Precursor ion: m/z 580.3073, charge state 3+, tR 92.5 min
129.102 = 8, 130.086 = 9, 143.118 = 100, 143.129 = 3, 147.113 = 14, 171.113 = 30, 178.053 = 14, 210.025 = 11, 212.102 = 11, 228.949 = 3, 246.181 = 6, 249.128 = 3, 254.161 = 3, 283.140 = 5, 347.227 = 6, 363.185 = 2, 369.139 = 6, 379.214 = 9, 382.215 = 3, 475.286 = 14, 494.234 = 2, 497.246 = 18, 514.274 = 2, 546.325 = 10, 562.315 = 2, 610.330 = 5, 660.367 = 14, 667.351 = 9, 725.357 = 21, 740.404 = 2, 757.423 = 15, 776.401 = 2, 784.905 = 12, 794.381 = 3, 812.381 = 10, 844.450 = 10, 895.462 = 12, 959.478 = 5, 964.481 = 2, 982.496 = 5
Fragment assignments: {"y1+ +K": 147.11, "y2+ +V": 246.18, "y3+ +T": 347.23, "y5+ +GA": 475.29, "y6+ +A": 546.33, "y7+ +N": 660.37, "y8+ +P": 757.42, "y8++": 379.21, "y9+ +S": 844.45, "y10+ +D": 959.48, "y15++": 784.91, "b2+ +AV": 171.11, "b6+": 667.35, "b8+ +ID": 895.46, "b9+ +S": 982.50, "y1-H2O+": 129.10, "y1-NH3+": 130.09, "b9-H2O+": 964.48, "a2+": 143.12, "internal PN": 212.10, "internal PR": 254.16, "internal PNA": 283.14, "internal PRQD": 497.25, "internal PRQDI": 610.33, "internal PRQDID": 725.36}
Putative peptide: AVPRQDIDSPNAGATVK
Conf.: 99%
Modifications: none
Calculated monoisotopic mass: 1737.9010 Da
Precursor error: -0.5 ppm
Matched intensity: 84%
Bonds covered: 11 of 16
Precursor neutral mass: 1737.900 Da

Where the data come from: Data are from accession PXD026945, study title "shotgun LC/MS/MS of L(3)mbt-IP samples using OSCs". Source species: Drosophila melanogaster. Sample conditions: strain: ovarian somatic cells (OSC); material: nuclear extract; medium: Shields and Sang M3 insect medium with fly extract and FBS; extract: anti-L(3)mbt immunoprecipitate. The digestion used trypsin. MS/MS on Q Exactive Plus, fragmentation by HCD.